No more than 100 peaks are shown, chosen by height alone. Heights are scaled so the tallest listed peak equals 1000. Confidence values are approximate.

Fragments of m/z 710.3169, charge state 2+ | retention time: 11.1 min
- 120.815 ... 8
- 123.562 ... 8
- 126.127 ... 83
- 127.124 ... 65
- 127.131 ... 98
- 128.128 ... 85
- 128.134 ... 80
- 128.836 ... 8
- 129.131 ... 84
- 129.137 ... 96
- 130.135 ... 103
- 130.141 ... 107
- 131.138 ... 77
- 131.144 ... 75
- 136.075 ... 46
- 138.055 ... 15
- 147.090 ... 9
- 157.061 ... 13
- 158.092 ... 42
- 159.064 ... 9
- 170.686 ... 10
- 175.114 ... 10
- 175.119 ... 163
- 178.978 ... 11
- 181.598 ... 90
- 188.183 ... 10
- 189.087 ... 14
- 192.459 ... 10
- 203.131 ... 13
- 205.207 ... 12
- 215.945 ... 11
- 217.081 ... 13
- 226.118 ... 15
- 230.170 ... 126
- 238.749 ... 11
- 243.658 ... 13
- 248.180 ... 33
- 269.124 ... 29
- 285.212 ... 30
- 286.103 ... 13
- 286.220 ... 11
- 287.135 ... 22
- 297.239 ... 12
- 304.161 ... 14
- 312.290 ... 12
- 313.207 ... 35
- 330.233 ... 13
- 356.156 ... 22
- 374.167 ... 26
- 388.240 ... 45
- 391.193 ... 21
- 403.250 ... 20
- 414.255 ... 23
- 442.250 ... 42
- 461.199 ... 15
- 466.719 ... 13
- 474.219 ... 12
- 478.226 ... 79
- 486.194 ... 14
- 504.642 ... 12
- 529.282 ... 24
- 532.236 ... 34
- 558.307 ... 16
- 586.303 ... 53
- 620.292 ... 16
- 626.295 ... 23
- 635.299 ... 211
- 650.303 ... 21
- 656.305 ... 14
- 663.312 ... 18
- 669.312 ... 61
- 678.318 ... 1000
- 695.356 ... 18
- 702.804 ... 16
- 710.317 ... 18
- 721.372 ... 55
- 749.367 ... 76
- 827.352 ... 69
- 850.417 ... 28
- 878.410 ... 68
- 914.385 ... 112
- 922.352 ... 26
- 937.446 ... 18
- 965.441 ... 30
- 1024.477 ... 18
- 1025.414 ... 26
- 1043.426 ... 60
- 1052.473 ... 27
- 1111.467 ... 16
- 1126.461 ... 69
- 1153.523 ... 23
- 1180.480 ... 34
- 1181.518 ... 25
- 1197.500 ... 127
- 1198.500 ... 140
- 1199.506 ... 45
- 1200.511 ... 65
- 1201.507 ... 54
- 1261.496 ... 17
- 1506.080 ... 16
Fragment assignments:
mz,ion
126.127,reporter ion
127.124,reporter ion
127.131,reporter ion
128.128,reporter ion
128.134,reporter ion
129.131,reporter ion
129.137,reporter ion
130.135,reporter ion
130.141,reporter ion
131.138,reporter ion
131.144,reporter ion
136.075,imm Y
158.092,y1-NH3+
175.119,y1+
230.170,intact tag
287.135,y2-NH3+
304.161,y2+
374.167,y3-NH3+
391.193,y3+
442.250,b2-CH4SO+
461.199,y4-NH3+
478.226,y4+
529.282,b3-CH4SO+
586.303,b4-CH4SO+
650.303,b4+
678.318,p-CH4SO++
710.317,p++
749.367,b5-CH4SO+
827.352,y7+
878.410,b6-CH4SO+
914.385,y8+
965.441,b7-CH4SO+
1025.414,y9-H2O+
1043.426,y9+
1052.473,b8-CH4SO+
1181.518,b9-CH4SO+
Assignment: [TMT6plex]-M[Oxidation]ESGYESSER - 99%
Modifications: a TMT 6/10/11-plex tag on the N-terminus and oxidation on M1 | Error: +0.4 ppm | Explained intensity: 63% | Bond coverage: 8 of 9 | Protein match: Ubiquitin carboxyl-terminal hydrolase 54 (Usp54, Q6IE24) | Organism: Rattus norvegicus | Neutral mass: 1418.619 Da | Order not fixed by the main ion series: Y5-E6

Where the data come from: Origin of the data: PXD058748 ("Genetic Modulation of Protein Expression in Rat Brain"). Taxon: Rattus norvegicus. Conditions of this sample: material: whole brain. Protease for the digest: trypsin. Spectra from Orbitrap Fusion, fragmentation method HCD.